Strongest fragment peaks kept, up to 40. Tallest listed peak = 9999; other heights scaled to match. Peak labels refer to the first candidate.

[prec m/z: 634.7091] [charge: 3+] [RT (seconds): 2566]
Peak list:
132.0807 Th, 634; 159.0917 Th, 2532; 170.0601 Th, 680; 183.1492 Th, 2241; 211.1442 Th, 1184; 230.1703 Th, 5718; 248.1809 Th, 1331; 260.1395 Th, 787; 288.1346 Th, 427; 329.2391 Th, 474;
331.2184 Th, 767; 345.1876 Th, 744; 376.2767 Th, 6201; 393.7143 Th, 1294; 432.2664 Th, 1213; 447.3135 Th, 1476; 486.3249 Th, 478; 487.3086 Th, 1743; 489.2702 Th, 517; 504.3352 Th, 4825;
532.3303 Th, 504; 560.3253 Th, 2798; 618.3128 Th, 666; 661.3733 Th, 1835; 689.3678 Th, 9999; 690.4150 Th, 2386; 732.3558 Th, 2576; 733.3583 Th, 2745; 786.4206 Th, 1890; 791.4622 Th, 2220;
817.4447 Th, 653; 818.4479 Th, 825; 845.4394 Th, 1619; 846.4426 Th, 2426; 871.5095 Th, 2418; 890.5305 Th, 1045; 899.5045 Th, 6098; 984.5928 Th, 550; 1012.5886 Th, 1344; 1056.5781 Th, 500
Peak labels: y_1 (376.2767); y_2 (504.3352); y_3 (690.4150); y_4 (791.4622); y_5 (890.5305); b_1 (331.2184); b_2 (432.2664); b_3 (560.3253); b_4 (689.3678); b_5 (786.4206); b_6 (899.5045); b_7 (1012.5886); y_2-H2O (486.3249); y_2-NH3 (487.3086); a_3 (532.3303); a_4 (661.3733); a_6 (871.5095); a_7 (984.5928); int. PL-CO (183.1492); int. PL (211.1442); int. TW-CO (260.1395); int. TW (288.1346); imm. W (159.0917); whole tag (230.1703)
Assignment: [TMT6plex]-TTQEPLIVTWQK[TMT6plex]
Probability: 99%
Mods: a TMT 6/10/11-plex tag on the N-terminus and a TMT 6/10/11-plex tag on K12
Chemical formula: C82[13C]8H146N18[15N]2O24
Precursor mass error: +1.4 ppm
Matched intensity: 76%
Bond coverage: 11 of 11
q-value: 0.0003

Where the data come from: The specimen is from Rattus norvegicus. Conditions of this sample: material: whole brain. Digestion of the proteins employed trypsin. Note that the data were acquired on Orbitrap Fusion with HCD fragmentation.